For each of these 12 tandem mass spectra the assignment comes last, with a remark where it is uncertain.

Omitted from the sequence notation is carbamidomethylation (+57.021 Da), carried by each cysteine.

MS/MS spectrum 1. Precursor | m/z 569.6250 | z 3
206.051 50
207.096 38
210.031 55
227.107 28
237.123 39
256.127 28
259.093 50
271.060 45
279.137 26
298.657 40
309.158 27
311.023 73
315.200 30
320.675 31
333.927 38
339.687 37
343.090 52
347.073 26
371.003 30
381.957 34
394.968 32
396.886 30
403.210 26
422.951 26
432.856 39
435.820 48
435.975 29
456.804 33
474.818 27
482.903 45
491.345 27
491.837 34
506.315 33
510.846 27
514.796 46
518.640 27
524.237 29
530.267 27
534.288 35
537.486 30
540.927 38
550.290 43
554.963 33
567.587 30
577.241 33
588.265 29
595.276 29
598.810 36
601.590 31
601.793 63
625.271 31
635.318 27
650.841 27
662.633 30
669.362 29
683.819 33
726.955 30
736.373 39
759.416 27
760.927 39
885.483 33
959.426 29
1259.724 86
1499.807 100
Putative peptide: (+42.01)-M(+15.99)EETAKKPASATVSAK (55%)
Marked peaks: 1259.724 = y13, 759.416 = y15(2+), 601.793 = b11(2+), 1499.807 = y15-H2O, 736.373 = b14-H2O(2+)

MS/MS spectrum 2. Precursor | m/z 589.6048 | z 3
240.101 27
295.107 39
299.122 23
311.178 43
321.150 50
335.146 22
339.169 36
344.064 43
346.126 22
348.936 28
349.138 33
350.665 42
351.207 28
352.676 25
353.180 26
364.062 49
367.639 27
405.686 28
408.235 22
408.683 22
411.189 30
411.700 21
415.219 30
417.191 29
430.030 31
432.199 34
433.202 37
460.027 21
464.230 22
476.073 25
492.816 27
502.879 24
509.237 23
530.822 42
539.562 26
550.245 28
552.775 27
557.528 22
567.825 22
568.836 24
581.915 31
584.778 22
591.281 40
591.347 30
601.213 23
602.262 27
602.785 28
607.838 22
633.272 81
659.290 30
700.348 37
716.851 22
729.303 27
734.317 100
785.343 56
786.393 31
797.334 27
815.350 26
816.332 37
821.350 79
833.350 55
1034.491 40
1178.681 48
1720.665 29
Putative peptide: QQVSSESSLSTSNPCR (90%)
Modifications: only the fixed ones
Formula: C68H115N23O30S
Monoisotopic mass: 1765.7901 Da
Precursor error: +1.4 ppm
Backbone bonds with an ion: 7 of 15
Protein's organism: Saccharomyces cerevisiae
Marked peaks: 335.146 = y2, 432.199 = y3, 633.272 = y5, 734.317 = y6, 821.350 = y7, 659.290 = b6, 833.350 = b8, 729.303 = b7-NH3, 815.350 = b8-H2O, 816.332 = b8-NH3

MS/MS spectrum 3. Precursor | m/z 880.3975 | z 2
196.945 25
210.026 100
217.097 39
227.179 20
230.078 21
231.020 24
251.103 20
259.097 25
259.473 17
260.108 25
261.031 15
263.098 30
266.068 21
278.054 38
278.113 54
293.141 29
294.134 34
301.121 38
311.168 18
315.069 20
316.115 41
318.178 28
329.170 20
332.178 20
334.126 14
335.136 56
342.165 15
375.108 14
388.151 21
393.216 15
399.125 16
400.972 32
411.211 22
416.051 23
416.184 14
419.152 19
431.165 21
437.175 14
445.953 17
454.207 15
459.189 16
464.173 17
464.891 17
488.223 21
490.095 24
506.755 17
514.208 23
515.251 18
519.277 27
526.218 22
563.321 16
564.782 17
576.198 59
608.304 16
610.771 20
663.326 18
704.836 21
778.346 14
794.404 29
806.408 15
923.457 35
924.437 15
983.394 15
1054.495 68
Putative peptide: YNGEELMEMTSSQIK (90%)
Modifications: none
Formula: C73H118N18O28S2
Monoisotopic mass: 1758.7804 Da
Precursor error: +0.0 ppm
Backbone bonds with an ion: 6 of 14
Protein's organism: Saccharomyces cerevisiae
Marked peaks: 794.404 = y7, 923.457 = y8, 1054.495 = y9, 278.113 = b2, 335.136 = b3, 464.173 = b4, 576.198 = b5-NH3

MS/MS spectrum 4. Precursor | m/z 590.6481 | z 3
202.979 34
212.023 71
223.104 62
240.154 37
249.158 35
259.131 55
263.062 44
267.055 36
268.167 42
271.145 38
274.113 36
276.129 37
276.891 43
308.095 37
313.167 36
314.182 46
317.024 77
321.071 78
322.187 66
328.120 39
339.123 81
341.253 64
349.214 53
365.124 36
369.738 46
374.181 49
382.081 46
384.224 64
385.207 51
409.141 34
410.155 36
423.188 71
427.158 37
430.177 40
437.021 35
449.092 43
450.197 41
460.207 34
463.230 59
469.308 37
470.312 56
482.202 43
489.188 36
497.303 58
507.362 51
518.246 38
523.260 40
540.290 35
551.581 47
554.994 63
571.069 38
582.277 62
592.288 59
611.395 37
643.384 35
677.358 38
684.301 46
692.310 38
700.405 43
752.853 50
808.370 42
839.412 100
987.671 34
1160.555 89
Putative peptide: LQAALISSFGSLMEFR (90%)
Modifications: none
Formula: C80H128N20O23S
Monoisotopic mass: 1768.9182 Da
Precursor error: +2.4 ppm
Backbone bonds with an ion: 6 of 15
Protein's organism: Saccharomyces cerevisiae
Marked peaks: 322.187 = y2, 582.277 = y4, 839.412 = y7, 1160.555 = y10, 384.224 = b4, 497.303 = b5

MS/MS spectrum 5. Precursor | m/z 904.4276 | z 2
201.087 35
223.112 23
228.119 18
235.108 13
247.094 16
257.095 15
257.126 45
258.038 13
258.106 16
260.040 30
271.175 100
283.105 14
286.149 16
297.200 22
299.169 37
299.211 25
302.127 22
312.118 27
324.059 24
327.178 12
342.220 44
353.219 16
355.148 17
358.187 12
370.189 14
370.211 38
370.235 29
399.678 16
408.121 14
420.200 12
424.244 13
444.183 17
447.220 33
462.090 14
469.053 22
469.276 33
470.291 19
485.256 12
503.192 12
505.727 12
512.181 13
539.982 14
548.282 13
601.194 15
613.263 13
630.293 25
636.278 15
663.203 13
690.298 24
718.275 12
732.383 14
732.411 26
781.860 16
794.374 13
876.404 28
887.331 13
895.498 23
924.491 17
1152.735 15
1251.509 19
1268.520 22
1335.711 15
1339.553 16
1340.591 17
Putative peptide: AGGIAVANYDSVNENGEK (90%)
Modifications: none
Formula: C75H118N22O30
Monoisotopic mass: 1806.8384 Da
Precursor error: +1.2 ppm
Backbone bonds with an ion: 7 of 17
Protein's organism: Saccharomyces cerevisiae
Marked peaks: 447.220 = y4, 690.298 = y6, 876.404 = y8, 1268.520 = y11, 1339.553 = y12, 299.169 = b4, 370.211 = b5, 469.276 = b6, 1251.509 = y11-NH3, 271.175 = a4

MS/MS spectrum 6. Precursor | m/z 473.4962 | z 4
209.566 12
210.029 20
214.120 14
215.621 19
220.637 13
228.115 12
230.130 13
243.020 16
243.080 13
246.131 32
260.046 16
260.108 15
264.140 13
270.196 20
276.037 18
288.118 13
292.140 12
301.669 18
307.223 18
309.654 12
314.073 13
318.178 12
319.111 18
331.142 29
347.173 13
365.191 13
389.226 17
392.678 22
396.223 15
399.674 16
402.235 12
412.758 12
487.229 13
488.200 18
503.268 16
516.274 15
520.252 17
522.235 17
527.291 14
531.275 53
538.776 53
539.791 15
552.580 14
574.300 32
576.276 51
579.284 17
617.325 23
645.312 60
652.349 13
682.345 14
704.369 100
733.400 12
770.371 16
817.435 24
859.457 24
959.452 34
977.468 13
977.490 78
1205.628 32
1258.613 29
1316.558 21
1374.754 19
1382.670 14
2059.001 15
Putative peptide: RLCTNVAVCIKGNETR (99%)
Modifications: only the fixed ones
Formula: C76H135N27O25S2
Monoisotopic mass: 1889.9564 Da
Precursor error: -0.4 ppm
Backbone bonds with an ion: 8 of 15
Protein's organism: Saccharomyces cerevisiae
Marked peaks: 576.276 = y5, 704.369 = y6, 977.490 = y8, 538.776 = y9(2+), 574.300 = y10(2+), 270.196 = b2, 531.275 = b4, 645.312 = b5, 402.235 = a3, 617.325 = a5

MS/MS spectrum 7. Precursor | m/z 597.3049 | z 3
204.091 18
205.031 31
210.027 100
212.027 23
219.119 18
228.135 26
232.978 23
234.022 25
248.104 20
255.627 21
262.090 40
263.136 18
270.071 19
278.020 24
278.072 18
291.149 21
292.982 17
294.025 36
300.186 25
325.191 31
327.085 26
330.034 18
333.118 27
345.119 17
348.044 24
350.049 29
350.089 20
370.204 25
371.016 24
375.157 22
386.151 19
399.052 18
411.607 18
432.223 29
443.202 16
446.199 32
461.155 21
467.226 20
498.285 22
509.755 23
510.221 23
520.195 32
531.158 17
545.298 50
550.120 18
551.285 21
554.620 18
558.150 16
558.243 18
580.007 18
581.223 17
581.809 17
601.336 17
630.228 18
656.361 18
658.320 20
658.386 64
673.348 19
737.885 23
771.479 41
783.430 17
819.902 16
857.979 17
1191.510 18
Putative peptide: TCIAQGDCILLLADAR (90%)
Modifications: only the fixed ones
Formula: C74H128N22O25S2
Monoisotopic mass: 1788.8862 Da
Precursor error: +3.7 ppm
Backbone bonds with an ion: 6 of 15
Protein's organism: Saccharomyces cerevisiae
Marked peaks: 432.223 = y4, 545.298 = y5, 658.386 = y6, 771.479 = y7, 262.090 = b2, 446.199 = b4

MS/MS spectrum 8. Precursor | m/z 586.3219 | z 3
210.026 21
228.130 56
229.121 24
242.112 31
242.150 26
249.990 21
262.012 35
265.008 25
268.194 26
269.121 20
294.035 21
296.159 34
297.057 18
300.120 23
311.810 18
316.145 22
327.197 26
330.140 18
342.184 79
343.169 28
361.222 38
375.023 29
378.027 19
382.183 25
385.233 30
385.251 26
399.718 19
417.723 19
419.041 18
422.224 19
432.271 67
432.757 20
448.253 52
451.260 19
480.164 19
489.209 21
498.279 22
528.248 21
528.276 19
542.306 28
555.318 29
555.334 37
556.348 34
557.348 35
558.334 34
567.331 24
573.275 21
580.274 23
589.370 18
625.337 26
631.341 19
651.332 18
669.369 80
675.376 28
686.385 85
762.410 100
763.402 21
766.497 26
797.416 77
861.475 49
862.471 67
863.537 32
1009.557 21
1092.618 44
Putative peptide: NLDLVNQVVSQVSSVR (99%)
Modifications: none
Formula: C74H129N23O26
Monoisotopic mass: 1755.9479 Da
Precursor error: -2.3 ppm
Backbone bonds with an ion: 9 of 15
Protein's organism: Saccharomyces cerevisiae
Marked peaks: 361.222 = y3, 448.253 = y4, 675.376 = y6, 762.410 = y7, 861.475 = y8, 228.130 = b2, 555.318 = b5, 669.369 = b6, 797.416 = b7

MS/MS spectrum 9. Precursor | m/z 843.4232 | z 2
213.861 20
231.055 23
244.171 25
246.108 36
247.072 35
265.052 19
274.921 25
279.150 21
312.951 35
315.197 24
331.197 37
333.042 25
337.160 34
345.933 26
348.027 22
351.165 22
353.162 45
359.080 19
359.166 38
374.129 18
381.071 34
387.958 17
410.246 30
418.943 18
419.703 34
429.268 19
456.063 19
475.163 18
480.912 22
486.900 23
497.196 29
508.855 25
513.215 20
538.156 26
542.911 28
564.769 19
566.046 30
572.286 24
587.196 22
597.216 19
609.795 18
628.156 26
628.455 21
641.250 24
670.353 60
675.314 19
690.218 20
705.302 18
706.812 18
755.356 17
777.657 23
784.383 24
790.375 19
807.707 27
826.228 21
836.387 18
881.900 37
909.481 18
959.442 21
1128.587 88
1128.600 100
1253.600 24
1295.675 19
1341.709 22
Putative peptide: SASTPNPSASSSLAPSPK (60%)
Marked peaks: 331.197 = y3, 1128.587 = y12, 670.353 = y14(2+), 246.108 = b3, 410.246 = y4-H2O

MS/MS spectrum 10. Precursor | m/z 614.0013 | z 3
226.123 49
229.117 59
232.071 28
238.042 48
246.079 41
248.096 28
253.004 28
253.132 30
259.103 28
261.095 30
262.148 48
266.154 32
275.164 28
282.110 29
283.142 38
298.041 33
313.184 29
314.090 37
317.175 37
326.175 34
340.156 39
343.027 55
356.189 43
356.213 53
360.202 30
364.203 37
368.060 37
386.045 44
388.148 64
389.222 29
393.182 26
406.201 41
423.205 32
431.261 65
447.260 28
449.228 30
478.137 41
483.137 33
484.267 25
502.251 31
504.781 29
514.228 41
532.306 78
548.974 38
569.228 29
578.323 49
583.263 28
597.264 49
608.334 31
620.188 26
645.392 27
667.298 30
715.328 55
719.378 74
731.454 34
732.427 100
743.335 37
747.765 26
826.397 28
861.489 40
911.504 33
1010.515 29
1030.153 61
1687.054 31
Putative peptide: YLQLNSLFESITGGGIK (90%)
Modifications: none
Formula: C84H134N20O26
Monoisotopic mass: 1838.9778 Da
Precursor error: +2.3 ppm
Backbone bonds with an ion: 6 of 16
Protein's organism: Saccharomyces cerevisiae
Marked peaks: 431.261 = y5, 532.306 = y6, 645.392 = y7, 732.427 = y8, 504.781 = y10(2+), 719.378 = b6, 608.334 = prec-NH3(3+)

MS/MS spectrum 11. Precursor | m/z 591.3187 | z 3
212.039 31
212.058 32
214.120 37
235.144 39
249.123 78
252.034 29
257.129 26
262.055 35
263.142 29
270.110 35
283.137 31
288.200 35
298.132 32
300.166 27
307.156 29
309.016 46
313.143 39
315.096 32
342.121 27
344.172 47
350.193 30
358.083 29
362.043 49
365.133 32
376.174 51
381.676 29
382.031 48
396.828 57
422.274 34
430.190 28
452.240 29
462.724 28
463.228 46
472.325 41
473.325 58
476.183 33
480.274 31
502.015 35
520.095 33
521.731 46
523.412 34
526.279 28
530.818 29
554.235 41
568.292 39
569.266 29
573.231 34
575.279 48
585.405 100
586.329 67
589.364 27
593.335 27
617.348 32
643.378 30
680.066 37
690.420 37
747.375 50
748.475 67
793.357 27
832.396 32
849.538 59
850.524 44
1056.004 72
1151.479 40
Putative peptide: VYSLGNSAMTYLLALR (90%)
Modifications: none
Formula: C80H130N20O23S
Monoisotopic mass: 1770.9338 Da
Precursor error: +0.2 ppm
Backbone bonds with an ion: 5 of 15
Protein's organism: Saccharomyces cerevisiae
Marked peaks: 288.200 = y2, 472.325 = y4, 585.405 = y5, 748.475 = y6, 263.142 = b2, 235.144 = a2

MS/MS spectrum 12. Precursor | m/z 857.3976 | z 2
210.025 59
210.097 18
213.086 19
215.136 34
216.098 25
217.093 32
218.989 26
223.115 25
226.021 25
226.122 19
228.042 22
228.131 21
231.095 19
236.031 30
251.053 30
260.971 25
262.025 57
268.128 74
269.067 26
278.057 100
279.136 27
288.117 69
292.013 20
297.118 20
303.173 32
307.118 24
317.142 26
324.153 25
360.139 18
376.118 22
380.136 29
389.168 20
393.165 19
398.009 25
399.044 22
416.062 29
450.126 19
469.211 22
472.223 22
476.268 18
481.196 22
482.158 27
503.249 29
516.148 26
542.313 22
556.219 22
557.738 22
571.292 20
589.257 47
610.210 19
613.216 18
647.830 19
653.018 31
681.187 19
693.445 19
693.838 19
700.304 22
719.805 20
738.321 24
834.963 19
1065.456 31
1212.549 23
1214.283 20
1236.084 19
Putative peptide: SAETLFQNYANGDQR (90%)
Modifications: none
Formula: C72H108N22O27
Monoisotopic mass: 1712.7754 Da
Precursor error: +3.0 ppm
Backbone bonds with an ion: 6 of 14
Protein's organism: Saccharomyces cerevisiae
Marked peaks: 303.173 = y2, 469.211 = y8(2+), 1065.456 = y9, 1212.549 = y10, 288.117 = b3, 389.168 = b4

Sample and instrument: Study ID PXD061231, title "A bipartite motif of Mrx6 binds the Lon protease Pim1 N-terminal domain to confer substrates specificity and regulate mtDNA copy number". Species: Saccharomyces cerevisiae. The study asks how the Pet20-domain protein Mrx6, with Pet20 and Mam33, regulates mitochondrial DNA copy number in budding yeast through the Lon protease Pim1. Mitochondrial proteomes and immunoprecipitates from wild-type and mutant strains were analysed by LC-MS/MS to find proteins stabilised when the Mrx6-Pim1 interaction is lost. Proteins were subjected to digestion with trypsin. These spectra were measured on impact II. Fragments with a clear isotope pattern were recalculated as singly charged ions.